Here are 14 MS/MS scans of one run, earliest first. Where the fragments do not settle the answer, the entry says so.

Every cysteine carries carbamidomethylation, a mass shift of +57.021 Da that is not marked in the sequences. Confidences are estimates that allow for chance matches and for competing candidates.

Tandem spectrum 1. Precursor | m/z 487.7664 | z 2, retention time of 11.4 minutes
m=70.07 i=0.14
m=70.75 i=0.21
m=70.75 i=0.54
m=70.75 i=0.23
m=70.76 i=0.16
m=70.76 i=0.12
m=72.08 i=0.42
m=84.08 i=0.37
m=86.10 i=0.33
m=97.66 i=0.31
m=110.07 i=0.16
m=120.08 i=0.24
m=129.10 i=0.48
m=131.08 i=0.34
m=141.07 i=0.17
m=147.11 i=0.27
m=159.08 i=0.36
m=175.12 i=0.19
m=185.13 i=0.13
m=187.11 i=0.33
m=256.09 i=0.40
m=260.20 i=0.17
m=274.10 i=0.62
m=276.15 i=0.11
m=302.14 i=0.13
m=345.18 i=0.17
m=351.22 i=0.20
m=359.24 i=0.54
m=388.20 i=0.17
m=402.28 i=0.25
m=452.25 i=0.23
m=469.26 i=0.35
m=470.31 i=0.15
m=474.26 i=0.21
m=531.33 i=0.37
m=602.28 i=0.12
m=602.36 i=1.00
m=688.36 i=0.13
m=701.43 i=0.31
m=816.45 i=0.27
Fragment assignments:
m/z 72.08: Imm-V
m/z 84.08: Imm-K-17
m/z 129.10: y1-18
m/z 131.08: a2
m/z 141.07: b2-18
m/z 147.11: y1
m/z 159.08: b2
m/z 256.09: b3-18
m/z 274.10: b3
m/z 302.14: int(SDV)
m/z 351.22: y6(2+)
m/z 402.28: y3
m/z 452.25: y8(2+)
m/z 531.33: y4
m/z 602.36: y5
m/z 701.43: y6
m/z 816.45: y7
Top hit: ASDVAEVRK
Confidence: 0.99
Precursor mass error: -1.0 ppm; Matched intensity: 54%

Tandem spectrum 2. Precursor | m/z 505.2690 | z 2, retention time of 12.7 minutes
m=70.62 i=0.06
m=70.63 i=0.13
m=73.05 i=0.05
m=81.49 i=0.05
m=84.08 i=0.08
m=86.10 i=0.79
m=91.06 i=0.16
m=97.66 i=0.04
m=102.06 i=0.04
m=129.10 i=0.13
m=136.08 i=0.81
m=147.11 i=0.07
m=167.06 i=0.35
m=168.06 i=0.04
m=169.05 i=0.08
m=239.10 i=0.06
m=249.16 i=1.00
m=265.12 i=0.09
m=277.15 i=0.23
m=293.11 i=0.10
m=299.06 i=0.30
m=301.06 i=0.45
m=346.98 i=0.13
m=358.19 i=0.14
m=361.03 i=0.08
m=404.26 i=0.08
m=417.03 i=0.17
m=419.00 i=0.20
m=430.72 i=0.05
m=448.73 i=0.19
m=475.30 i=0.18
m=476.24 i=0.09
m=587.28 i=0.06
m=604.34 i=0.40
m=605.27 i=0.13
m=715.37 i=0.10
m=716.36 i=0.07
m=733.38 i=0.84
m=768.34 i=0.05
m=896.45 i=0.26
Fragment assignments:
m/z 84.08: Imm-K-17
m/z 86.10: Imm-L/I
m/z 102.06: Imm-E
m/z 129.10: y1-18
m/z 136.08: Imm-Y
m/z 147.11: y1
m/z 249.16: a2
m/z 265.12: int(YE-28)
m/z 277.15: b2
m/z 293.11: int(YE)
m/z 358.19: y6-18(2+)
m/z 404.26: y3
m/z 448.73: y7(2+)
m/z 475.30: y4
m/z 604.34: y5
m/z 715.37: y6-18
m/z 733.38: y6
m/z 896.45: y7
Top hit: LYEEATRK
Confidence: 0.95
Precursor mass error: -0.6 ppm; Matched intensity: 66%

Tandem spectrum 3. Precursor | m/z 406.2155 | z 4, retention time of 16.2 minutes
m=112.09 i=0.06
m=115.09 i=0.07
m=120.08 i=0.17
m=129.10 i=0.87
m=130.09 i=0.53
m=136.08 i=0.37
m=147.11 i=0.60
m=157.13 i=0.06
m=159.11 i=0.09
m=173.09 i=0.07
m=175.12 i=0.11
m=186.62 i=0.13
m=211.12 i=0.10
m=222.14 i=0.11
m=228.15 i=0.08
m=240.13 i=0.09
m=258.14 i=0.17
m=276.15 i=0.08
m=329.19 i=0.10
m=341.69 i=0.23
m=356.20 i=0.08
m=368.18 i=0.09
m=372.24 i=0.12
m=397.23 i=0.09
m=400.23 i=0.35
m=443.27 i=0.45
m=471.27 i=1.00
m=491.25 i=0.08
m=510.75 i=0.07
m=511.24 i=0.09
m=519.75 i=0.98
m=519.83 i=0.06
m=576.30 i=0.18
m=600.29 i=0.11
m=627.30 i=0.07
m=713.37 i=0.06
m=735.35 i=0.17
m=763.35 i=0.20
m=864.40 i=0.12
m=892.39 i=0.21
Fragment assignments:
m/z 112.09: Imm-R-17
m/z 129.10: y1-18
m/z 130.09: y1-17
m/z 136.08: Imm-Y
m/z 147.11: y1
m/z 173.09: int(TA)
m/z 211.12: b2-17
m/z 228.15: b2
m/z 258.14: y2-18
m/z 276.15: y2
m/z 329.19: b3
m/z 372.24: a4
m/z 400.23: b4
m/z 443.27: a5
m/z 471.27: b5
m/z 510.75: y10-18(2+)
m/z 511.24: y10-17(2+)
m/z 519.75: y10(2+)
m/z 576.30: y11(2+)
Top hit: ARTAALGQRGSGGYEK
Confidence: 0.99
Precursor mass error: -0.2 ppm; Matched intensity: 72%

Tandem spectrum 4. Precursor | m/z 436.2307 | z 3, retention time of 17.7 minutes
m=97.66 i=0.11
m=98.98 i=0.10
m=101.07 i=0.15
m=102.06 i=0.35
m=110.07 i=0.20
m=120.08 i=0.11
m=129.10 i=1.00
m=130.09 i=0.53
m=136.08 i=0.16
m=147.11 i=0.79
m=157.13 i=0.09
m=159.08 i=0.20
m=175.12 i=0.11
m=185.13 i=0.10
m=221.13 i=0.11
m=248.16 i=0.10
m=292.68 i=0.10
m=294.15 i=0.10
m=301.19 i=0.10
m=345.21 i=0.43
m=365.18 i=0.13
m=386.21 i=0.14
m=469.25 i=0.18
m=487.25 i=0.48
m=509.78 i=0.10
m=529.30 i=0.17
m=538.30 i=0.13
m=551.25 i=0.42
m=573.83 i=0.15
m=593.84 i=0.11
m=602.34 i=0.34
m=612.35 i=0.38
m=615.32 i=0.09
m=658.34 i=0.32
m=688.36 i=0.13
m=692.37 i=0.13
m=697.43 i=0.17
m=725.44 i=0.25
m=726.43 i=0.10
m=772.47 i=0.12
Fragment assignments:
m/z 101.07: Imm-Q
m/z 129.10: y1-18
m/z 130.09: y1-17
m/z 147.11: y1
m/z 248.16: y2
m/z 345.21: y3
m/z 386.21: b4
m/z 469.25: b5-18
m/z 615.32: b6
m/z 692.37: y6
Top hit: ARSATQSM(+15.99)IPTK
Confidence: 0.95
Precursor mass error: -0.6 ppm; Matched intensity: 39%

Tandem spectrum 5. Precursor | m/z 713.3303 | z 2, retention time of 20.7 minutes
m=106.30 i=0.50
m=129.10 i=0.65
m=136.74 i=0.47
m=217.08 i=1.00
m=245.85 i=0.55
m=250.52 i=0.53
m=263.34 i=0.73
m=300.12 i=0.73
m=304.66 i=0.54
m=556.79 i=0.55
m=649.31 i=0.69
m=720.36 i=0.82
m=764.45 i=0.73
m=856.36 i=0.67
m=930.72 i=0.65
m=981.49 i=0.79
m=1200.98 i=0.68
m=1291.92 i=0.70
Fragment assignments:
m/z 129.10: y1-18
m/z 217.08: b2
m/z 300.12: b3-18
m/z 649.31: y6
m/z 720.36: y7
Top hit: SETAAVM(+15.99)AQESSAK
Confidence: 0.60

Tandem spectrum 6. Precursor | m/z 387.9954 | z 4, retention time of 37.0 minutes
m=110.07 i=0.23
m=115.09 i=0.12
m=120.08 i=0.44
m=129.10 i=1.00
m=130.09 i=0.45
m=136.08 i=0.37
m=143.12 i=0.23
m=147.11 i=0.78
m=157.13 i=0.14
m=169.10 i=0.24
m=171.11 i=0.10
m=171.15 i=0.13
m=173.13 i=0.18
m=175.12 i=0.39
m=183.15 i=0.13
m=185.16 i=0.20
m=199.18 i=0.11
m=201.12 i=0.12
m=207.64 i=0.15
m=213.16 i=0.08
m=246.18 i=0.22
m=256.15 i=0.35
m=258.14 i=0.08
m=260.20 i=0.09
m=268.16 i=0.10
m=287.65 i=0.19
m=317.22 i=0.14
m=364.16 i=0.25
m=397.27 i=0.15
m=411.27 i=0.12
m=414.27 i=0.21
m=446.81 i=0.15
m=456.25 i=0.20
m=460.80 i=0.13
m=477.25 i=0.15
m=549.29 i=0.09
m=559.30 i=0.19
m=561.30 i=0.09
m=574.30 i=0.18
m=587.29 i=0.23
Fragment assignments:
m/z 129.10: y1-18
m/z 130.09: y1-17
m/z 147.11: y1
m/z 171.15: a2
m/z 207.64: y4(2+)
m/z 246.18: y2
m/z 268.16: int(PAV)
m/z 317.22: y3
m/z 411.27: b7(2+)
m/z 414.27: y4
m/z 460.80: b8(2+)
Top hit: VVRKPQLVSQPAVK
Confidence: 0.90
Precursor mass error: +0.9 ppm; Matched intensity: 38%

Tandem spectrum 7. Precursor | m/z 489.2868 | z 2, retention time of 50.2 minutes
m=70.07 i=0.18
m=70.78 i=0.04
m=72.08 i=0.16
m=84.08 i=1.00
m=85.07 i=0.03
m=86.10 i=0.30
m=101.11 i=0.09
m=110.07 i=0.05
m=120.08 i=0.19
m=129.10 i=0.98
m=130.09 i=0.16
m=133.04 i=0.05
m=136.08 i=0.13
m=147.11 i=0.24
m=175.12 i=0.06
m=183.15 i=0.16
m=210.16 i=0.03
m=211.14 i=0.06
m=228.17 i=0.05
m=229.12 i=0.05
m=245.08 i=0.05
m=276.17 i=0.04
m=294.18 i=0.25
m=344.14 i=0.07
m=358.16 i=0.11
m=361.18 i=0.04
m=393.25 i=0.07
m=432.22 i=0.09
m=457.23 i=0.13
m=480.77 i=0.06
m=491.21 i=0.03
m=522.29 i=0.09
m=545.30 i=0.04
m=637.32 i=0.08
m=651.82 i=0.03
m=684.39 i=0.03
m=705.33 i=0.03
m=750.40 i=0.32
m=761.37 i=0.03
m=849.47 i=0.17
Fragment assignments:
m/z 72.08: Imm-V
m/z 84.08: Imm-K-17
m/z 86.10: Imm-L/I
m/z 101.11: a1
m/z 120.08: Imm-F
m/z 129.10: y1-18
m/z 130.09: y1-17
m/z 147.11: y1
m/z 210.16: b2-18
m/z 211.14: b2-17
m/z 228.17: b2
m/z 480.77: p-17(2+)
m/z 491.21: int(DFID)
m/z 522.29: y4
m/z 637.32: y5
m/z 750.40: y6
m/z 849.47: y7
Top hit: KVIDFIDK
Confidence: 0.95
Precursor mass error: -0.3 ppm; Matched intensity: 69%

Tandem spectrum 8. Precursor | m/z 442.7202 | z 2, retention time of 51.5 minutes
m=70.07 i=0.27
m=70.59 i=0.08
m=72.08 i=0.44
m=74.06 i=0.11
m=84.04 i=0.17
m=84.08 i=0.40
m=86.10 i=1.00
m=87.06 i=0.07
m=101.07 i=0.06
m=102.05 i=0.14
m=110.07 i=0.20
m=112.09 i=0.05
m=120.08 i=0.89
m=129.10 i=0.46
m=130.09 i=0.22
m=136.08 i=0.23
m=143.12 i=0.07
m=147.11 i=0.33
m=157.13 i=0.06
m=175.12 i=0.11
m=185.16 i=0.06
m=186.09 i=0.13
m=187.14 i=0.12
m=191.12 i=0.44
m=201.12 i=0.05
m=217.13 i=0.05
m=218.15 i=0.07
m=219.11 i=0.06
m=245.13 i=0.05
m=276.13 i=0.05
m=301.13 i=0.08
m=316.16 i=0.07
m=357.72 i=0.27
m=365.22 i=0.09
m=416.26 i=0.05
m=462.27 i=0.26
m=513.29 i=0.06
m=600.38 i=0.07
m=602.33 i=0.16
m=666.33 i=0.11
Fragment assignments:
m/z 70.07: Imm-P
m/z 84.08: Imm-K-17
m/z 120.08: Imm-F
m/z 129.10: y1-18
m/z 130.09: y1-17
m/z 147.11: y1
m/z 191.12: a2
m/z 201.12: y2-17
m/z 218.15: y2
m/z 219.11: b2
m/z 276.13: b3
m/z 316.16: int(PFA)
m/z 365.22: y3
m/z 462.27: y4
m/z 602.33: y6-64
m/z 666.33: y6
Top hit: AFGM(+15.99)PFAK
Confidence: 0.90
Precursor mass error: -0.4 ppm; Matched intensity: 51%

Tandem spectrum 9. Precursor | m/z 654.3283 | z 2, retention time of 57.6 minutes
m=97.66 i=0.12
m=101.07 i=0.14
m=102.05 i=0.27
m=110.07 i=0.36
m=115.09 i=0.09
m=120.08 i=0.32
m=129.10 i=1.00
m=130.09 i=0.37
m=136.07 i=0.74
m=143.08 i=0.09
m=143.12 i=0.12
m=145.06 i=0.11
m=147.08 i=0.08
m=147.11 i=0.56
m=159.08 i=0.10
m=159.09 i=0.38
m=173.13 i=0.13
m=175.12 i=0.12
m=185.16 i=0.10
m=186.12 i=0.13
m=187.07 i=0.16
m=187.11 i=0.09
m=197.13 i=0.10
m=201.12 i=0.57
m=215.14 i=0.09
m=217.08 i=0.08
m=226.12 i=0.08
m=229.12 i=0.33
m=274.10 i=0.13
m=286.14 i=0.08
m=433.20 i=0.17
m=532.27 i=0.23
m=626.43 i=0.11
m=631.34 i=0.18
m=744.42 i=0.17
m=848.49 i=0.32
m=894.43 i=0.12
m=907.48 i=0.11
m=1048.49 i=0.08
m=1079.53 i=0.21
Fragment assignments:
m/z 102.05: Imm-E
m/z 129.10: y1-18
m/z 130.09: y1-17
m/z 136.07: Imm-Y
m/z 147.11: y1
m/z 159.08: int(EG-28)
m/z 187.07: int(EG)
m/z 201.12: a2
m/z 229.12: b2
m/z 286.14: b3
m/z 433.20: y4
m/z 532.27: y5
m/z 631.34: y6
m/z 744.42: y7
m/z 907.48: y8
m/z 1079.53: y10
Top hit: VEGDYLVVNGDK
Confidence: 0.99
Precursor mass error: +1.2 ppm; Matched intensity: 60%

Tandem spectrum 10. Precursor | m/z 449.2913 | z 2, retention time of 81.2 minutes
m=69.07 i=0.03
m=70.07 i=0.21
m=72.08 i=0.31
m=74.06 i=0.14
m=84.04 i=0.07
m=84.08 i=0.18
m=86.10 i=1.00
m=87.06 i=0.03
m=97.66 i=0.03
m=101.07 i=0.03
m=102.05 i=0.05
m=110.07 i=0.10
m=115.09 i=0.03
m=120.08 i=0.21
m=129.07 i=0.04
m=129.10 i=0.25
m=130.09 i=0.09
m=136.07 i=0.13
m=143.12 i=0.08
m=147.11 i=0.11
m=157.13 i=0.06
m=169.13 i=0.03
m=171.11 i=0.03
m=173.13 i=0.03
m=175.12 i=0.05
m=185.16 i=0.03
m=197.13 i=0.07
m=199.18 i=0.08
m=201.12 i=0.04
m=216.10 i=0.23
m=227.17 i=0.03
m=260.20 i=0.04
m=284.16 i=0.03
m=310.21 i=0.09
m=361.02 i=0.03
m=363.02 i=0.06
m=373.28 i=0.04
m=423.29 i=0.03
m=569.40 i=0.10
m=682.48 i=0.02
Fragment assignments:
m/z 70.07: Imm-P
m/z 72.08: Imm-V
m/z 74.06: a1
m/z 84.08: Imm-K-17
m/z 86.10: Imm-L/I
m/z 87.06: Imm-N
m/z 129.10: y1-18
m/z 130.09: y1-17
m/z 147.11: y1
m/z 169.13: int(PV-28)
m/z 197.13: int(PV)
m/z 199.18: int(LL-28)
m/z 216.10: b2
m/z 227.17: int(LL)
m/z 260.20: y2
m/z 310.21: int(IPV)
m/z 373.28: y3
m/z 423.29: int(IPVL)
m/z 569.40: y5
m/z 682.48: y6
Top hit: TNIPVLLK
Confidence: 0.85
Precursor mass error: -1.6 ppm; Matched intensity: 73%

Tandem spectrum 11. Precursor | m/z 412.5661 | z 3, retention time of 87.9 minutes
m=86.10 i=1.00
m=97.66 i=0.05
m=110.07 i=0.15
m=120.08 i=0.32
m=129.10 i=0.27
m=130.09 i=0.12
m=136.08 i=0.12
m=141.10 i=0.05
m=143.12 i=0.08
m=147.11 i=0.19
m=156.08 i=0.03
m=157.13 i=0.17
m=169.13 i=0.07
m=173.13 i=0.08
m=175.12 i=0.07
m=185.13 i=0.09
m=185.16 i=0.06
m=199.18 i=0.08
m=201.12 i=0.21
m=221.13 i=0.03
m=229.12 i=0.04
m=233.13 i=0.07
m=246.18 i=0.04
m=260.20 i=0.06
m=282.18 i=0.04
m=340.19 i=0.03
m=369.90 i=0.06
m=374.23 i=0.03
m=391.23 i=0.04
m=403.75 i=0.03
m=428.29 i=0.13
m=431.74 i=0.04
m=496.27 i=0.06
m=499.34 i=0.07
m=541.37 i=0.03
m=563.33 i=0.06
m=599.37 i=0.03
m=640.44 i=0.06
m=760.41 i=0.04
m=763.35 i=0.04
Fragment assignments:
m/z 86.10: Imm-L/I
m/z 129.10: y1-18
m/z 130.09: y1-17
m/z 147.11: y1
m/z 233.13: a2
m/z 260.20: y2
m/z 374.23: y6(2+)
m/z 391.23: p-64(3+)
m/z 431.74: y7(2+)
m/z 496.27: b5-64
m/z 499.34: y4-64
m/z 563.33: y4
Top hit: M(+15.99)LLDALM(+15.99)RIK
Confidence: 0.70

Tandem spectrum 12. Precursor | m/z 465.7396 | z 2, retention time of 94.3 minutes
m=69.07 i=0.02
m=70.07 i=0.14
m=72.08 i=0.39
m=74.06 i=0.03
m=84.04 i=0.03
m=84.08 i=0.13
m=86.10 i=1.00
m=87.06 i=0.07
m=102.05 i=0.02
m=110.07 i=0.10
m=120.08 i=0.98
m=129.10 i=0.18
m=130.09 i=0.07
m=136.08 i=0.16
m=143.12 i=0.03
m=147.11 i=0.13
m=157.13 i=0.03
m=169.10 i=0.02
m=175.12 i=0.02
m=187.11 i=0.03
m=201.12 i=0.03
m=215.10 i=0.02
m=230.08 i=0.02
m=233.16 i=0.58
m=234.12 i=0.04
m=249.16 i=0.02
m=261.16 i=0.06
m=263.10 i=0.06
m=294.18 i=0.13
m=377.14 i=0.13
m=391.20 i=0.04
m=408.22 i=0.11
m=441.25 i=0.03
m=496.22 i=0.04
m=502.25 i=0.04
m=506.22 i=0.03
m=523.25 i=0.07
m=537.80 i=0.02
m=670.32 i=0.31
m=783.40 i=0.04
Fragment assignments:
m/z 84.08: Imm-K-17
m/z 86.10: Imm-L/I
m/z 87.06: Imm-N
m/z 120.08: Imm-F
m/z 129.10: y1-18
m/z 130.09: y1-17
m/z 147.11: y1
m/z 230.08: int(DN)
m/z 233.16: a2
m/z 261.16: b2
m/z 263.10: int(FD)
m/z 294.18: y2
m/z 377.14: int(FDN)
m/z 391.20: y3-17
m/z 408.22: b3
m/z 506.22: y4-17
m/z 523.25: b4
m/z 670.32: y5
m/z 783.40: y6
Top hit: FIFDNFK
Confidence: 0.95
Precursor mass error: -0.1 ppm; Matched intensity: 77%

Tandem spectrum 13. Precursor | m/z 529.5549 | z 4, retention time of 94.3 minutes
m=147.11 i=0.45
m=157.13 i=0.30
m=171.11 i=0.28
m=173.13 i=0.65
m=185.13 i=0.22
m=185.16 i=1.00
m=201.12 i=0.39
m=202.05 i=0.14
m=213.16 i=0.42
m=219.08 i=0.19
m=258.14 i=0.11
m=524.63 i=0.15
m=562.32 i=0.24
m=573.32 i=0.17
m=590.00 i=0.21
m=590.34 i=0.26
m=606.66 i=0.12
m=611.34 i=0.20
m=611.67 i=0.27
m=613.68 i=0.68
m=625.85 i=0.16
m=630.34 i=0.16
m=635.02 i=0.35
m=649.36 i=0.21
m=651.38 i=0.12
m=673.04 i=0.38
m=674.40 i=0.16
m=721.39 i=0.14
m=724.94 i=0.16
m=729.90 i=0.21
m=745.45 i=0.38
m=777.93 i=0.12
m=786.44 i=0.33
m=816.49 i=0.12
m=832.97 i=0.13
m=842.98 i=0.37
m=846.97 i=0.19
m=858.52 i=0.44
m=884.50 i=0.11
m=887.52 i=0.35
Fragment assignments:
m/z 147.11: y1
m/z 185.16: a2
m/z 213.16: b2
m/z 258.14: y2-18
m/z 524.63: y15(3+)
m/z 562.32: y16(3+)
m/z 611.34: y17(3+)
m/z 611.67: y17(3+) isotope
m/z 635.02: y18(3+)
m/z 721.39: y14-17(2+)
m/z 729.90: y14(2+)
m/z 777.93: y15-17(2+)
m/z 786.44: y15(2+)
m/z 842.98: y16(2+)
Top hit: VLAM(+15.99)ILAGGRGSRLDILSEK
Confidence: 0.90
Precursor mass error: +1.1 ppm; Matched intensity: 40%

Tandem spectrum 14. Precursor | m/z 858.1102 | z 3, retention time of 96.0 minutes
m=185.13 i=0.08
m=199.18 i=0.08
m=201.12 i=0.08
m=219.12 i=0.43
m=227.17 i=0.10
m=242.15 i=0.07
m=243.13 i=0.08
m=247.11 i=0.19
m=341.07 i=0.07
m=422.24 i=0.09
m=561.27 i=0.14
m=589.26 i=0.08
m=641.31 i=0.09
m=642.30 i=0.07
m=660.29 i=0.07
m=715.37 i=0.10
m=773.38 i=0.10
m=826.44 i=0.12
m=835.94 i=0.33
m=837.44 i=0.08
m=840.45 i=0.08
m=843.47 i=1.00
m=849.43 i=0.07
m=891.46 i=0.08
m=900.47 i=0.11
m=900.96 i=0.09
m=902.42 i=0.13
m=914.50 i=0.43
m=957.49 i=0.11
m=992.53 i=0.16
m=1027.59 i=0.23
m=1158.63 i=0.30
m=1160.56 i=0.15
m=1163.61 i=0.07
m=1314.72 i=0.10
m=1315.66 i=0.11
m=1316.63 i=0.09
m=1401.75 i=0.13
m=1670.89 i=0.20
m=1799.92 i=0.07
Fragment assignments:
m/z 185.13: int(IA)
m/z 219.12: a2
m/z 242.15: int(GIA)
m/z 243.13: int(IE)
m/z 247.11: b2
m/z 422.24: y8(2+)
m/z 589.26: b6
m/z 660.29: b7
m/z 773.38: b8
m/z 826.44: y8-17
m/z 835.94: y17(2+)
m/z 843.47: y8
m/z 891.46: y18-18(2+)
m/z 900.47: y18(2+)
m/z 902.42: b9
m/z 914.50: y9
m/z 992.53: y20(2+)
m/z 1027.59: y10
m/z 1158.63: y11
m/z 1163.61: y24(2+)
m/z 1314.72: y13
m/z 1401.75: y14
m/z 1670.89: y17
m/z 1799.92: y18
Top hit: M(+15.99)VGDGIAIEPTASGVMLAPASGRVEK
Confidence: 0.90
Precursor mass error: +2.0 ppm; Matched intensity: 75%

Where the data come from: Digest: trypsin. The instrument in this experiment was Q Exactive Plus; ions were fragmented by HCD.